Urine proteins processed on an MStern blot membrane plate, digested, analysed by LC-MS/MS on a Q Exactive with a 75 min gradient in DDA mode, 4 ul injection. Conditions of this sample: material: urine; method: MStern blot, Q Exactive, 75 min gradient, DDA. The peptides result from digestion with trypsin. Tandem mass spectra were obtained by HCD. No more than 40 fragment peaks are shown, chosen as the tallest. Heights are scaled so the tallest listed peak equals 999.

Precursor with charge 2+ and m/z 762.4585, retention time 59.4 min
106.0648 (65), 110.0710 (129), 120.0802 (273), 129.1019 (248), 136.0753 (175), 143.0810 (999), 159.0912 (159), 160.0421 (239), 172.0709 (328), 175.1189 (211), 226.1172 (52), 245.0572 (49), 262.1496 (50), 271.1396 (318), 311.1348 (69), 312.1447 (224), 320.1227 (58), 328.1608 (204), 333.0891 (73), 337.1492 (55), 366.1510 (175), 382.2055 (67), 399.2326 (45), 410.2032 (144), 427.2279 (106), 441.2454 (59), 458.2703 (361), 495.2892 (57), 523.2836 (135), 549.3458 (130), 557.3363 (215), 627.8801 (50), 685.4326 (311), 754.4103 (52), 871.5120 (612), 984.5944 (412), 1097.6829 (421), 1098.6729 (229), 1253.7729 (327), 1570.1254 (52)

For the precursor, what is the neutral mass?
1522.902 Da, calculated as (m/z − 1.00728) × 2.

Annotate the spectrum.
175.12: y1, 262.15: y2, 458.27: y4, 557.34: y5, 685.43: y6, 871.51: y7, 984.59: y8, 1097.68: y9, 549.35: y9(2+), 1253.77: y11, 172.07: b2, 271.14: b3, 328.16: b4, 427.23: b5, 441.25: y4-17, 311.13: b4-17, 410.20: b5-17, 523.28: b6-17, 399.23: a5, 159.09: imm(W)

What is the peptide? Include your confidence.
NGVGVLIWKVPVSR (firm)